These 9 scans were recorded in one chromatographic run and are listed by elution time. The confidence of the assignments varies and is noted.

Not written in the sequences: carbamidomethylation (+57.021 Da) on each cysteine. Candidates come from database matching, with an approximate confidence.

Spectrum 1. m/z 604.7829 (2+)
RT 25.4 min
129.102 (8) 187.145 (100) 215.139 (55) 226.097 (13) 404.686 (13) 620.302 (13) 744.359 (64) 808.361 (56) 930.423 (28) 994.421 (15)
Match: TLADPSQM(+15.99)SSR
Reliability: 0.60
Other contenders: n/a
Assigned peaks: a2 at 187.145, b2 at 215.139, y7^2 at 404.686, y7-64 at 744.359, y7 at 808.361, y9-64 at 930.423, y9 at 994.421

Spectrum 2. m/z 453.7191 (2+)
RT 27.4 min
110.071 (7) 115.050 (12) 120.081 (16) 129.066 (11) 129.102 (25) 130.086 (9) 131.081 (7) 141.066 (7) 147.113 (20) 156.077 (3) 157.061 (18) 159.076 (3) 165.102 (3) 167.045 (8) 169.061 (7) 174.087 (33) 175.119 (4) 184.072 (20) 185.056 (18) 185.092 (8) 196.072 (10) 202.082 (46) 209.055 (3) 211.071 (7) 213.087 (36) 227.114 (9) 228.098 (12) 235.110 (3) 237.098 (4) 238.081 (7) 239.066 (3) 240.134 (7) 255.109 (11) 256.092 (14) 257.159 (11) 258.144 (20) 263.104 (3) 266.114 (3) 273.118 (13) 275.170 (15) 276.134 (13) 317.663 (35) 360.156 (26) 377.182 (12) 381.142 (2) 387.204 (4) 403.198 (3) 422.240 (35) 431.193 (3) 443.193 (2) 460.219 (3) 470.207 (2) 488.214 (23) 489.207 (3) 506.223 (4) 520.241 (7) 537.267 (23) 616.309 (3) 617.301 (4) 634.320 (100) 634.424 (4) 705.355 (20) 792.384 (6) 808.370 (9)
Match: NSAPDFQK
Reliability: 0.99
Other contenders: n/a
Calculated mass: 905.4243 Da; Precursor error: -0.7 ppm
Assigned peaks: imm(F) at 120.081, y1-18 at 129.102, y1-17 at 130.086, internal SA-28 at 131.081, internal SA-18 at 141.066, y1 at 147.113, internal SA at 159.076, a2 at 174.087, b2-18 at 184.072, b2-17 at 185.056, internal PD-28 at 185.092, b2 at 202.082, internal PD at 213.087, internal DF-28 at 235.110, b3-18 at 255.109, b3-17 at 256.092, y2-18 at 257.159, y2-17 at 258.144, internal DF at 263.104, b3 at 273.118, y2 at 275.170, internal FQ at 276.134, y5^2 at 317.663, internal PDF at 360.156, y3 at 422.240, internal APDF at 431.193, internal PDFQ at 488.214, y4-17 at 520.241, y4 at 537.267, y5-18 at 616.309, y5 at 634.320, y6 at 705.355, y7 at 792.384

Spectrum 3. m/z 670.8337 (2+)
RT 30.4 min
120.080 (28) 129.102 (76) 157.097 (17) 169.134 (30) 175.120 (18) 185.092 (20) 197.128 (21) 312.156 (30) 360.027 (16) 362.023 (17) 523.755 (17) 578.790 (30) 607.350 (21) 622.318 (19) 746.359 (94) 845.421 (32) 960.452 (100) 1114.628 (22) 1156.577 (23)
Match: PSPVDVSQNGNAR
Reliability: 0.90
Other contenders: n/a
Calculated mass: 1339.6480 Da; Precursor error: +3.6 ppm
Assigned peaks: a2 at 157.097, internal PV-28 at 169.134, y1 at 175.120, b2 at 185.092, internal PV at 197.128, internal PVD at 312.156, y11^2 at 578.790, y7 at 746.359, y8 at 845.421, y9 at 960.452, y11 at 1156.577

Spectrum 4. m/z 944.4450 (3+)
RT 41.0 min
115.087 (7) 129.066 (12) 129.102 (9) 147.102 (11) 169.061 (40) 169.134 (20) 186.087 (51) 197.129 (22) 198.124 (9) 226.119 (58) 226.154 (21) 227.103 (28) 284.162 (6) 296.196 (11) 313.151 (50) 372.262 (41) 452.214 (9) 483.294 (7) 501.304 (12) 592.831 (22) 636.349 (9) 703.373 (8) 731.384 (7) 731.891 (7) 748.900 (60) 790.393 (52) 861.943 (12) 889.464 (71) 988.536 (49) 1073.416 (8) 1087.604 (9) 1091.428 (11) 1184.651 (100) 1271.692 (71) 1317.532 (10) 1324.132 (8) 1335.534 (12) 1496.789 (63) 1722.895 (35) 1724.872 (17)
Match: GQSGGSSSGSESTPEPQSPVVVSSDEPKK
Reliability: 0.90
Other contenders: n/a
Calculated mass: 2830.3105 Da; Precursor error: +1.0 ppm
Assigned peaks: y1-18 at 129.102, b2-17 at 169.061, internal PV-28 at 169.134, b2 at 186.087, internal PV at 197.129, internal PQ-28 at 198.124, internal PQ at 226.119, internal PK at 226.154, internal PE at 227.103, internal SPV at 284.162, internal PVV at 296.196, internal PQS at 313.151, y3 at 372.262, internal PEPQ at 452.214, y4-18 at 483.294, y4 at 501.304, y11^2 at 592.831, y12^2 at 636.349, y6 at 703.373, y14^2 at 748.900, y7 at 790.393, y16^2 at 861.943, y8 at 889.464, y9 at 988.536, y10 at 1087.604, b13-18 at 1091.428, y11 at 1184.651, y12 at 1271.692, b15-18 at 1317.532, b15 at 1335.534, y14 at 1496.789, y16 at 1722.895

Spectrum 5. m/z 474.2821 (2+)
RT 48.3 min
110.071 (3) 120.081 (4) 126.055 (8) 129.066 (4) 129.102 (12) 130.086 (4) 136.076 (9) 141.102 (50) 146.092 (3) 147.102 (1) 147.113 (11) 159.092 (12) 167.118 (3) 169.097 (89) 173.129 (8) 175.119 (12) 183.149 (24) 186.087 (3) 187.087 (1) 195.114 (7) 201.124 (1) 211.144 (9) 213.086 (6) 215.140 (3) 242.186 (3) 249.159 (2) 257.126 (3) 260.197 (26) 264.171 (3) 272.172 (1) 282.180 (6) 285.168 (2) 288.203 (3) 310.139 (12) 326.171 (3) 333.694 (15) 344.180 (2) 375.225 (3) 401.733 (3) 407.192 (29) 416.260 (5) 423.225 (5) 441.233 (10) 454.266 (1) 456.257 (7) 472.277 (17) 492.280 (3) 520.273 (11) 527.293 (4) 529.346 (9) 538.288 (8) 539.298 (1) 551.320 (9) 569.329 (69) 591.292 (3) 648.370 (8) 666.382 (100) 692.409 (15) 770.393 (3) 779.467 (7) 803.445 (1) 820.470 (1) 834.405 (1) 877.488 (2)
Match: APIPPPDLK
Reliability: 0.99
Other contenders: n/a
Calculated mass: 946.5488 Da; Precursor error: +0.9 ppm
Assigned peaks: y1-18 at 129.102, y1-17 at 130.086, a2 at 141.102, y1 at 147.113, internal PP-28 at 167.118, b2 at 169.097, internal PI-28 at 183.149, internal PP at 195.114, internal PI at 211.144, internal PD at 213.086, y2-18 at 242.186, y2 at 260.197, b3-18 at 264.171, b3 at 282.180, y5^2 at 285.168, internal PPD at 310.139, internal PDL at 326.171, y6^2 at 333.694, y3 at 375.225, internal PPPD at 407.192, internal PPDL at 423.225, y4-18 at 454.266, y4 at 472.277, internal PPPDL at 520.273, y5-18 at 551.320, y5 at 569.329, y6-18 at 648.370, y6 at 666.382, y7 at 779.467

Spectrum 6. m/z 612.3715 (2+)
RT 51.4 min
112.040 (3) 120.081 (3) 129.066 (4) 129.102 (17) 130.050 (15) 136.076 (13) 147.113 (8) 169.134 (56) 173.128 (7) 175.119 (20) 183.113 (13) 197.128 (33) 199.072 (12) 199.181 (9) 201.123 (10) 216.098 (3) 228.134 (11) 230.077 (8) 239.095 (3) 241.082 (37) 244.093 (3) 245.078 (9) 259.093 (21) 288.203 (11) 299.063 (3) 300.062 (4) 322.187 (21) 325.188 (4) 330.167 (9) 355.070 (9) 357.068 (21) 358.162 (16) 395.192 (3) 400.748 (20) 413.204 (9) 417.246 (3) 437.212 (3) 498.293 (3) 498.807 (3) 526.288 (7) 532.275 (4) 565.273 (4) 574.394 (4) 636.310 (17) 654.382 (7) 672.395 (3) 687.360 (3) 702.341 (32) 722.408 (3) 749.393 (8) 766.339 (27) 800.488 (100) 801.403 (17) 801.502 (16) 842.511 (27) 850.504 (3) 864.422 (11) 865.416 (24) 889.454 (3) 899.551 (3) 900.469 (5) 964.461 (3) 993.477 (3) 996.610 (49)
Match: GAVPVPESVLKK
Reliability: 0.99
Other contenders: n/a
Calculated mass: 1222.7285 Da; Precursor error: -0.1 ppm
Assigned peaks: b2 at 129.066, y1-18 at 129.102, y1 at 147.113, b3 at 228.134, b4 at 325.188, y7^2 at 400.748, internal VPES at 413.204, y9^2 at 498.807, internal PESVL at 526.288, y5 at 574.394, internal PESVLK at 654.382, y7 at 800.488, y8 at 899.551, y9 at 996.610

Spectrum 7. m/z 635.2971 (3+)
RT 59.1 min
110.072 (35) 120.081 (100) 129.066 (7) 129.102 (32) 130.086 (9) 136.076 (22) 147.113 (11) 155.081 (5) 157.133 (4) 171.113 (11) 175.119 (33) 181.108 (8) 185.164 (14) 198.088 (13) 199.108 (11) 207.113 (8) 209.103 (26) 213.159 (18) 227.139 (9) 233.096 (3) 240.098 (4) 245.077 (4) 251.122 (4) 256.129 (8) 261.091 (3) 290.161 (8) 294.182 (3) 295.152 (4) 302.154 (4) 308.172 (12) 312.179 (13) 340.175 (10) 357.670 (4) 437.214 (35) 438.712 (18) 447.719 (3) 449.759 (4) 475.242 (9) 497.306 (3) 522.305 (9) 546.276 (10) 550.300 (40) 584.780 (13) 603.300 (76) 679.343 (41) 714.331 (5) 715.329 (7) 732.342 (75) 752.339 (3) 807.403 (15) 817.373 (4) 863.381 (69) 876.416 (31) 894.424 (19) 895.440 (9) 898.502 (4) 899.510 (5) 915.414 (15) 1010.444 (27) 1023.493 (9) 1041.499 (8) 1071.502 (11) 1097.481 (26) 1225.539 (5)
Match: HAVELEQSFMEGAYHR
Reliability: 0.99
Other contenders: n/a
Calculated mass: 1902.8683 Da; Precursor error: +0.6 ppm
Assigned peaks: imm(H) at 110.072, imm(F) at 120.081, internal GA at 129.066, imm(Y) at 136.076, internal AV at 171.113, y1 at 175.119, a2 at 181.108, b2 at 209.103, internal ME-28 at 233.096, internal ME at 261.091, b3-18 at 290.161, y2-17 at 295.152, y5^2 at 302.154, b3 at 308.172, y2 at 312.179, b6^2 at 340.175, y6-18^2 at 357.670, b4 at 437.214, b8-18^2 at 438.712, b8^2 at 447.719, y3 at 475.242, a5 at 522.305, y4 at 546.276, b5 at 550.300, y5 at 603.300, b6 at 679.343, y6-18 at 714.331, b13^2 at 715.329, y6 at 732.342, b7 at 807.403, y7 at 863.381, b8-18 at 876.416, b8 at 894.424, y8 at 1010.444, b9-18 at 1023.493, b9 at 1041.499, y9 at 1097.481, y10 at 1225.539

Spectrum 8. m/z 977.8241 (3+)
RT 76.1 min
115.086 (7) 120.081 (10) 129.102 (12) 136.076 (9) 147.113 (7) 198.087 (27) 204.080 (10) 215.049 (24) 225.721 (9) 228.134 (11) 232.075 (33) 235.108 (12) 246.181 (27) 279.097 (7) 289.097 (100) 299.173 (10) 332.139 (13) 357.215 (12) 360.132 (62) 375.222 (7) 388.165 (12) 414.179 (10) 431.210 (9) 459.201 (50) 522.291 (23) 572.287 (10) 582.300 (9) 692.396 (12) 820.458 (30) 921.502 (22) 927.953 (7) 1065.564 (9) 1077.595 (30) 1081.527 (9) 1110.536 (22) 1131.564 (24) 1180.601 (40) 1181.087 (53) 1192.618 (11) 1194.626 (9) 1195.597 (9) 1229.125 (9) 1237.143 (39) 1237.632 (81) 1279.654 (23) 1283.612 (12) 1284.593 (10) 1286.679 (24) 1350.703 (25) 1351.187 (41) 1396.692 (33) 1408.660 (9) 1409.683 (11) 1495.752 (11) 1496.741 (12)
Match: ACGAVIVNRPDELQESDVGTGAGLFEVK
Reliability: 0.99
Other contenders: n/a
Calculated mass: 2930.4444 Da; Precursor error: +2.1 ppm
Assigned peaks: imm(F) at 120.081, y1-18 at 129.102, y1 at 147.113, a2 at 204.080, internal GAV at 228.134, b2 at 232.075, y2 at 246.181, b3 at 289.097, internal GAGL at 299.173, a4 at 332.139, y3-18 at 357.215, b4 at 360.132, y3 at 375.222, internal CGAV at 388.165, a5 at 431.210, b5 at 459.201, y4 at 522.291, b6 at 572.287, y6 at 692.396, y8 at 820.458, y9 at 921.502, b17^2 at 927.953, y11 at 1077.595, y22^2 at 1180.601, y12 at 1192.618, y23^2 at 1237.143, y13 at 1279.654, y24^2 at 1286.679, y26^2 at 1350.703

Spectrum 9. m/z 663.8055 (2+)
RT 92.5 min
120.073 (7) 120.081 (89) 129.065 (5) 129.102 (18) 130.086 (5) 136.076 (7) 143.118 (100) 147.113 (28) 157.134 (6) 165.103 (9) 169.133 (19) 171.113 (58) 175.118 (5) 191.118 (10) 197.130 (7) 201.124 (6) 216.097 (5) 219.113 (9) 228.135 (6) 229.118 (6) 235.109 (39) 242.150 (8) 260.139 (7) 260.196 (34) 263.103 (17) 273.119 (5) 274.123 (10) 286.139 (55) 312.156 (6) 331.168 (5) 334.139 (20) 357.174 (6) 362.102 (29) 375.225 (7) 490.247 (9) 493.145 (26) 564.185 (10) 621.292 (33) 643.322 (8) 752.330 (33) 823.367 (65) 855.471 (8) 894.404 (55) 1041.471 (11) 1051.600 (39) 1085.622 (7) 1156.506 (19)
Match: GLDFAAMMDDIK
Reliability: 0.99
Other contenders: n/a
Calculated mass: 1325.5996 Da; Precursor error: -2.3 ppm
Assigned peaks: imm(F) at 120.081, y1-18 at 129.102, y1-17 at 130.086, a2 at 143.118, y1 at 147.113, b2 at 171.113, internal FA-28 at 191.118, internal LD-28 at 201.124, internal FA at 219.113, internal LD at 229.118, internal DF-28 at 235.109, y2 at 260.196, internal DF at 263.103, internal AAM at 274.123, b3 at 286.139, internal DFA at 334.139, internal MDD at 362.102, y3 at 375.225, y4 at 490.247, internal MMDD at 493.145, y5 at 621.292, y6 at 752.330, y7 at 823.367, y8 at 894.404, y9 at 1041.471, y10 at 1156.506

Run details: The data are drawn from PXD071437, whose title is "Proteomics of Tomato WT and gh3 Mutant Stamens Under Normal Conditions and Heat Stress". Sample: Solanum lycopersicum. Protein digestion was performed with trypsin. Instrument for these spectra: Q Exactive.